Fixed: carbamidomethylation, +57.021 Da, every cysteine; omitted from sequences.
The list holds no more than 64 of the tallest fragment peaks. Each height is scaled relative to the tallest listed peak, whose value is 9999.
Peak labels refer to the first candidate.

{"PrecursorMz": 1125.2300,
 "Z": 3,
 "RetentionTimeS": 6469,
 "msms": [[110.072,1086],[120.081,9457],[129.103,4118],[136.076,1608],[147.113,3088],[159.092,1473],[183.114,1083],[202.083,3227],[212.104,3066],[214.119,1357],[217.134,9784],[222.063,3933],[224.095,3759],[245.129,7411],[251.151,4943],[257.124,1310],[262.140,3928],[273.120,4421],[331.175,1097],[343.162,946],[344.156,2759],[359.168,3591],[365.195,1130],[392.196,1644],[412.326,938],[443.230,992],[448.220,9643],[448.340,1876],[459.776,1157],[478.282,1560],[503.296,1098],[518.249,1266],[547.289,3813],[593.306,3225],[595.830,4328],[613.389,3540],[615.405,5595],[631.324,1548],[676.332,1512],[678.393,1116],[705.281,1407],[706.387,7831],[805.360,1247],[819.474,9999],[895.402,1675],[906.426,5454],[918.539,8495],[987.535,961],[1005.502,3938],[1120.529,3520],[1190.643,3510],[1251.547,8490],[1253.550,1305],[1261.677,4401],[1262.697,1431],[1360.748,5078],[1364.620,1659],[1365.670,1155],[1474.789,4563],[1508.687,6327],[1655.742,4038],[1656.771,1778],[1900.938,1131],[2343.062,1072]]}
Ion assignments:
| m/z | ion |
|---|---|
| 110.072 | imm. H |
| 120.081 | imm. F |
| 129.103 | y1-H2O+ |
| 147.113 | y1+ |
| 159.092 | imm. W |
| 202.083 | int(SN) |
| 212.104 | int(NP) |
| 214.119 | int(VN) |
| 217.134 | int(PF-CO) |
| 245.129 | int(PF) |
| 251.151 | b2+ |
| 257.124 | int(NAA) |
| 262.140 | y2+ |
| 273.120 | int(SNA) |
| 343.162 | int(GGID) |
| 344.156 | int(SNAA) |
| 365.195 | b4+ |
| 392.196 | int(PFF) |
| 448.220 | y3+ |
| 459.776 | b9++ |
| 478.282 | b5+ |
| 503.296 | b10++ |
| 547.289 | y4+ |
| 593.306 | b6+ |
| 595.830 | b12++ |
| 676.332 | y5+ |
| 678.393 | a7+ |
| 706.387 | b7+ |
| 805.360 | y6+ |
| 819.474 | b8+ |
| 906.426 | y7+ |
| 918.539 | b9+ |
| 1005.502 | y8+ |
| 1120.529 | y9+ |
| 1190.643 | b12+ |
| 1251.547 | y10+ |
| 1261.677 | b13+ |
| 1360.748 | b14+ |
| 1364.620 | y11+ |
| 1474.789 | b15+ |
| 1508.687 | y13+ |
| 1655.742 | y14+ |
Plausible peptides:
- LHGGIDILVSNAAVNPFFGSIMDVTEEVWDK (0.65)
- LHGGIDILVSNAAVNPFFGSLMDVTEEVWDK (0.30)
Leucine and isoleucine cannot be told apart here.
Observed mass: 3372.668 Da

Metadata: Material from Homo sapiens was analysed. The sample: material: colon tissue; method: LC-MS/MS, Q Exactive HF. The proteins were cleaved with trypsin. Acquired with HCD fragmentation.